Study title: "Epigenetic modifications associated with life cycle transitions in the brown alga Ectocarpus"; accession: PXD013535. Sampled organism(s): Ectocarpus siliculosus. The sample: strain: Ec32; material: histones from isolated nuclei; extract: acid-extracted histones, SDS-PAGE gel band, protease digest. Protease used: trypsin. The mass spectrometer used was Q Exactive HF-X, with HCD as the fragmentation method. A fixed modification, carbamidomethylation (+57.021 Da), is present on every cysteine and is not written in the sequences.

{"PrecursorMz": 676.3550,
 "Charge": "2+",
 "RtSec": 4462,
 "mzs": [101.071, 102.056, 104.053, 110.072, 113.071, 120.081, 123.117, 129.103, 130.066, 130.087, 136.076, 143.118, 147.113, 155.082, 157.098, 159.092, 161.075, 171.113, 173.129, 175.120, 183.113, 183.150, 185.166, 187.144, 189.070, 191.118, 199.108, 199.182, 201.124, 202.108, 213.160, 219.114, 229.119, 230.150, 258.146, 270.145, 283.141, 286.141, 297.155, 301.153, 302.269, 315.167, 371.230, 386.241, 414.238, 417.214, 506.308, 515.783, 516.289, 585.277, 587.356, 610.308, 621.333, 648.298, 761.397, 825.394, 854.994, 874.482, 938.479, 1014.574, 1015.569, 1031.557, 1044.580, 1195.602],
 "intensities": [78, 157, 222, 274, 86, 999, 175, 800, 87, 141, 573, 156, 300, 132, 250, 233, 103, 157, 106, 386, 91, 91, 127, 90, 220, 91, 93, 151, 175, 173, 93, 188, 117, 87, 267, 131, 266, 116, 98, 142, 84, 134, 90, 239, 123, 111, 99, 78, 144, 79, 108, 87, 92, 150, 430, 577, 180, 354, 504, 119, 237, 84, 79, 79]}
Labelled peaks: 175.120 is y1, 506.308 is y4, 621.333 is y5, 825.394 is y7, 938.479 is y8, 1195.602 is y11, 157.098 is b2, 301.153 is b4, 414.238 is b5, 761.397 is y7-CH4SO, 874.482 is y8-CH4SO, 1044.580 is y10-CH4SO, 283.141 is b4-H2O, 129.103 is a2, 386.241 is a5, 258.146 is int(SGI), 371.230 is int(SGIL), 104.053 is imm M, 120.081 is imm F
Interpretation: GVSGILGM(ox)DFLAR (99%)
PTMs: oxidation on M8 | Molecular formula: C59H98N16O18S | Share of listed intensity explained: 48% | Protein: Peptidase A2 domain-containing protein (Esi_0154_0046, D7FL68) | Residues: 53-65 | Measured neutral mass: 1350.695 Da